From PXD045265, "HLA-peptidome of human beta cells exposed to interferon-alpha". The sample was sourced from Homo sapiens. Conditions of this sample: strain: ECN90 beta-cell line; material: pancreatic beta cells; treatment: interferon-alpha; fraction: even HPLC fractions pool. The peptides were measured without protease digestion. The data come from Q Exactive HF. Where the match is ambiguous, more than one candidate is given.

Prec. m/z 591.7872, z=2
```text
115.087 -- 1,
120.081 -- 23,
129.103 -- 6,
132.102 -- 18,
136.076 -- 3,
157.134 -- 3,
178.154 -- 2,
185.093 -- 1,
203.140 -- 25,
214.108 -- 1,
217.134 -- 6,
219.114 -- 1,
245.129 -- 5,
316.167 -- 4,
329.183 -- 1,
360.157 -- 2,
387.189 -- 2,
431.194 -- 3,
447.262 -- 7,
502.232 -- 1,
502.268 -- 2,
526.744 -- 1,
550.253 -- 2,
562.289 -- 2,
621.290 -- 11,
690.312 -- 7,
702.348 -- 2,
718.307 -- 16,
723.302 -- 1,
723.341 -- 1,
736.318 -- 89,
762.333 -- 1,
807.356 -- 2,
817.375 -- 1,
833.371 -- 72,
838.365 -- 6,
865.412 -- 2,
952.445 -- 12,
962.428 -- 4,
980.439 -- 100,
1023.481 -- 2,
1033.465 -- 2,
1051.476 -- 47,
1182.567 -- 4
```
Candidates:
1) KEEYADPFAL, probability 99%
Mass error: -0.5 ppm | Intensity explained: 91% | From protein: Insulinoma-associated protein 1 (INSM1, Q01101) | Organism: Homo sapiens
Fragment annotation:
```text
115.087 -- 1 [?],
120.081 -- 23 [immonium F],
129.103 -- 6 [?],
132.102 -- 18 [y_1],
136.076 -- 3 [immonium Y],
157.134 -- 3 [?],
178.154 -- 2 [?],
185.093 -- 1 [?],
203.140 -- 25 [y_2],
214.108 -- 1 [?],
217.134 -- 6 [internal PF-CO],
219.114 -- 1 [internal FA],
245.129 -- 5 [internal PF],
316.167 -- 4 [internal PFA],
329.183 -- 1 [?],
360.157 -- 2 [internal DPF],
387.189 -- 2 [b_3],
431.194 -- 3 [internal ADPF],
447.262 -- 7 [y_4],
502.232 -- 1 [?],
502.268 -- 2 [?],
526.744 -- 1 [?],
550.253 -- 2 [b_4],
562.289 -- 2 [y_5],
621.290 -- 11 [b_5],
690.312 -- 7 [?],
702.348 -- 2 [?],
718.307 -- 16 [b_6-H2O],
723.302 -- 1 [?],
723.341 -- 1 [?],
736.318 -- 89 [b_6],
762.333 -- 1 [?],
807.356 -- 2 [?],
817.375 -- 1 [?],
833.371 -- 72 [b_7],
838.365 -- 6 [?],
865.412 -- 2 [?],
952.445 -- 12 [a_8],
962.428 -- 4 [b_8-H2O],
980.439 -- 100 [b_8],
1023.481 -- 2 [a_9],
1033.465 -- 2 [b_9-H2O],
1051.476 -- 47 [b_9],
1182.567 -- 4 [parent]
```